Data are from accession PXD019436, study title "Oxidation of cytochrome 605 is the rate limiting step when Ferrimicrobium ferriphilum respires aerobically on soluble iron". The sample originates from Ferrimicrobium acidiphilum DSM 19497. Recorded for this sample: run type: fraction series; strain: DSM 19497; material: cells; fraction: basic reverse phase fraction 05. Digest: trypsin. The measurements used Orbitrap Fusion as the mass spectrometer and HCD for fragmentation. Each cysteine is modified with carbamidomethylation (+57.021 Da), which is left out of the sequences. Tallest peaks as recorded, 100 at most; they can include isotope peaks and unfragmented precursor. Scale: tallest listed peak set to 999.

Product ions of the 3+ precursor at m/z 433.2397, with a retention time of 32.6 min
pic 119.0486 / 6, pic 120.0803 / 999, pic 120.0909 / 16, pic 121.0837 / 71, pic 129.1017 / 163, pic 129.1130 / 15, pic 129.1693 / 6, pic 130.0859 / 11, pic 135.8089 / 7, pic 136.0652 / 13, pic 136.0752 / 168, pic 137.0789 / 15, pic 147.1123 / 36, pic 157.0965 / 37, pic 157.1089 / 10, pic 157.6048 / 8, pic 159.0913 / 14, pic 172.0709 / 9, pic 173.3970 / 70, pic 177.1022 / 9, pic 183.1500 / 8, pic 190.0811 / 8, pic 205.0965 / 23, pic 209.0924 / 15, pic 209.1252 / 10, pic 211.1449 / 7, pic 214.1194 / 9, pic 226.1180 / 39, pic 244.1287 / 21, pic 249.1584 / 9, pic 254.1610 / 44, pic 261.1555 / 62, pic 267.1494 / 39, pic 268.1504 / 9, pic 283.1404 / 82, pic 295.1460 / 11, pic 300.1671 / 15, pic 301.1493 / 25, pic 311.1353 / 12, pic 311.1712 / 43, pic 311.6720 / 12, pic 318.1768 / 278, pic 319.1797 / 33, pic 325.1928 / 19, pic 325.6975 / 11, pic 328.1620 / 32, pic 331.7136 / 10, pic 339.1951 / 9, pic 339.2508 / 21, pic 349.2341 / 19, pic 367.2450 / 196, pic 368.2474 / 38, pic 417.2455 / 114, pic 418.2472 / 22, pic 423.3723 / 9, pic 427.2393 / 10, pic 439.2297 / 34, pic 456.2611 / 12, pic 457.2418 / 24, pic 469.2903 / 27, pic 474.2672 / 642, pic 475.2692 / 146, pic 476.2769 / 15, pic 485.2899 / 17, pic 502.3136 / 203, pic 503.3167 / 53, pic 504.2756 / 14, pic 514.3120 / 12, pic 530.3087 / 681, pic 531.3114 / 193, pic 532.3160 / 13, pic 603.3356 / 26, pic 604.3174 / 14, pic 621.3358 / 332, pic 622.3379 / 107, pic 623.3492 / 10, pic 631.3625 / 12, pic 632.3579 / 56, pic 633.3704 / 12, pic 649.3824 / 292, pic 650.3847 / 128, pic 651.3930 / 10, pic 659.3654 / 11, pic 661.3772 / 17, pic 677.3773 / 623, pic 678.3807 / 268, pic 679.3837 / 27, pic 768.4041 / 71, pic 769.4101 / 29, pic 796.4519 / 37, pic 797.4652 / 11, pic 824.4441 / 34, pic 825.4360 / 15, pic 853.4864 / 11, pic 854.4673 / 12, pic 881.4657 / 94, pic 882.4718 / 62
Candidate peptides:
#1 RPLYFFGVGNK | 0.99
Formula: C63H92N16O14 | Error: -0.5 ppm | Measured neutral mass: 1296.697 Da | Residues whose order the peaks leave open: R1-P2
Fragment ions: 120.0803 imm. F, 121.0837 imm. F M+1, 129.1017 y1-H2O, 129.1130 a1, 130.0859 y1-NH3, 136.0752 imm. Y, 137.0789 imm. Y M+1, 147.1123 y1, 157.0965 int. GV, 172.0709 int. GN, 177.1022 int. FG-CO, 183.1500 int. PL-CO, 205.0965 int. FG, 209.1252 y4++, 211.1449 int. PL, 214.1194 int. GVG, 244.1287 y2-NH3, 254.1610 b2, 261.1555 y2, 267.1494 int. FF-CO, 268.1504 int. FF-CO M+1, 295.1460 int. FF, 300.1671 y3-H2O, 301.1493 y3-NH3, 311.1712 y6++, 311.6720 y6++ M+1, 318.1768 y3, 319.1797 y3 M+1, 328.1620 int. GVGN, 339.1951 b5++, 339.2508 a3, 349.2341 b3-H2O, 367.2450 b3, 368.2474 b3 M+1, 417.2455 y4, 418.2472 y4 M+1, 427.2393 precursor-H2O+++, 457.2418 y5-NH3, 474.2672 y5, 475.2692 y5 M+1, 476.2769 y5 M+2, 502.3136 a4, 503.3167 a4 M+1, 530.3087 b4, 531.3114 b4 M+1, 532.3160 b4 M+2, 621.3358 y6, 622.3379 y6 M+1, 649.3824 a5, 650.3847 a5 M+1, 651.3930 a5 M+2, 659.3654 b5-H2O, 677.3773 b5, 678.3807 b5 M+1, 679.3837 b5 M+2, 768.4041 y7, 769.4101 y7 M+1, 796.4519 a6, 824.4441 b6, 881.4657 b7, 882.4718 b7 M+1